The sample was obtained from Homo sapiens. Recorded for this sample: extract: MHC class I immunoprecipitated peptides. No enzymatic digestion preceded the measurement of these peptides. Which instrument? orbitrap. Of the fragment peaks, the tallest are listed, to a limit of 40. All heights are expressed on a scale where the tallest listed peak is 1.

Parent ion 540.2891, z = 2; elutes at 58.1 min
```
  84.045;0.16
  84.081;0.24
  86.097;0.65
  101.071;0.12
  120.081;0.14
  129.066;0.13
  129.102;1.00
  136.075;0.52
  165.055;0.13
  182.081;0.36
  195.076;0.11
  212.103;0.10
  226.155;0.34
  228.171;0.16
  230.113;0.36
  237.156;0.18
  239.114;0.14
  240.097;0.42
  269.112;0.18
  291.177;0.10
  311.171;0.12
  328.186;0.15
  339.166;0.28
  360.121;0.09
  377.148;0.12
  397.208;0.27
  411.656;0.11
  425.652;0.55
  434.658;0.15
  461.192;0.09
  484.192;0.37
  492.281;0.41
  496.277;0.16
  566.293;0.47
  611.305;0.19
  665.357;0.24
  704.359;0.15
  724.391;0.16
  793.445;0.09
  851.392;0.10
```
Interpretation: QQVLDVKSY, probability 0.99
Calculated mass: 1078.5659 Da | Mass error: -2.1 ppm | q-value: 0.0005 | Observed mass: 1078.564 Da
Interpreted peaks: {"immonium Q-NH3": 84.05, "immonium K-NH3": 84.08, "immonium L/I": 86.10, "a1": 101.07, "immonium Y": 136.08, "y1": 182.08, "int. VK": 228.17, "b2-H2O": 239.11, "b2-NH3": 240.10, "y2": 269.11, "int. VLD": 328.19, "b3-NH3": 339.17, "y3": 397.21, "y4": 496.28, "b5-H2O": 566.29, "y5": 611.31, "b6-H2O": 665.36, "y6": 724.39}
Likely also present: TQM(ox)PDPKTF [z=2] - b2 230.11, b3 377.15, y4 492.28, y6 704.36, y7 851.39